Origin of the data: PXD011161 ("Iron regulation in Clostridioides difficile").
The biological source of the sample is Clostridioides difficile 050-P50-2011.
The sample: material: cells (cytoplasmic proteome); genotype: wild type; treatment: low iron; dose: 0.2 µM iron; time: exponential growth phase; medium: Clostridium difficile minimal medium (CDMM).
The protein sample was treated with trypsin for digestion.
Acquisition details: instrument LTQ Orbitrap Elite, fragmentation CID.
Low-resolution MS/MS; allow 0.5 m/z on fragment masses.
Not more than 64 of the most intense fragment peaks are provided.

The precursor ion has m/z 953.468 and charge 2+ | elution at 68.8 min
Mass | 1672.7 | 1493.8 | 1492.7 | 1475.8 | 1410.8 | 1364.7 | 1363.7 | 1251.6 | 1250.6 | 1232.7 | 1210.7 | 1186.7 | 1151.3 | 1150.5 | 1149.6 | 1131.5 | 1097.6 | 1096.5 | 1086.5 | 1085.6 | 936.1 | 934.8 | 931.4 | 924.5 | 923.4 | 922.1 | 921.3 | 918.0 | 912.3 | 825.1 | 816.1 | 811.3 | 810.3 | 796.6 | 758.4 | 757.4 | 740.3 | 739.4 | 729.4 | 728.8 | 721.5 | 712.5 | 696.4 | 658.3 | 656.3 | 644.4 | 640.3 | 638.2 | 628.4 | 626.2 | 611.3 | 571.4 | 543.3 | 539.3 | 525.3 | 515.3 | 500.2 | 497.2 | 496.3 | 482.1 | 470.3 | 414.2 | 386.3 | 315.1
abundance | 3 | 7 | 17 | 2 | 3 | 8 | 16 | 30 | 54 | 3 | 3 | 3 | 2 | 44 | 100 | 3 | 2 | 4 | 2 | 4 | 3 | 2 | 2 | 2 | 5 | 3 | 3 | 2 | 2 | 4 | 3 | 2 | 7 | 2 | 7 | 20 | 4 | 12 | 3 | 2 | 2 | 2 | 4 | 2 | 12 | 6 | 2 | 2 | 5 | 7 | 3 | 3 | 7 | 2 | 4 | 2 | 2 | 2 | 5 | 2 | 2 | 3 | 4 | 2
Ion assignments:
b3: 315.1
a4: 386.3
b4: 414.2
y4: 496.3
y4 13C: 497.2
a5: 515.3
b5-H2O: 525.3
b5: 543.3
a6: 628.4
b6-H2O: 638.2
b6: 656.3
y6: 696.4
a7: 729.4
b7-H2O: 739.4
b7: 757.4
b7 13C: 758.4
y7: 810.3
y7 13C: 811.3
y15^2+: 825.1
y16^2+: 918.0
y8: 923.4
y8 13C: 924.5
b10: 1096.5
b10 13C: 1097.6
y10-H2O: 1131.5
y10: 1149.6
y10 13C: 1150.5
b11: 1210.7
y11-H2O: 1232.7
y11: 1250.6
y11 13C: 1251.6
y12: 1363.7
y12 13C: 1364.7
b13: 1410.8
y13: 1492.7
y13 13C: 1493.8
b15: 1672.7
Assignment: AWGVEITPELNSIM[+15.9949]DSK
Assignment confidence: very strong, 99%
Other contenders: n/a
Modifications: oxidation on M14 | Theoretical neutral mass: 1904.9190 Da | Matched intensity: 84% | Backbone bonds with an ion: 12 of 16 | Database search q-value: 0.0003 | Stretches of unproven order: P8-E9, S12-I13, M14-D15, S16-K17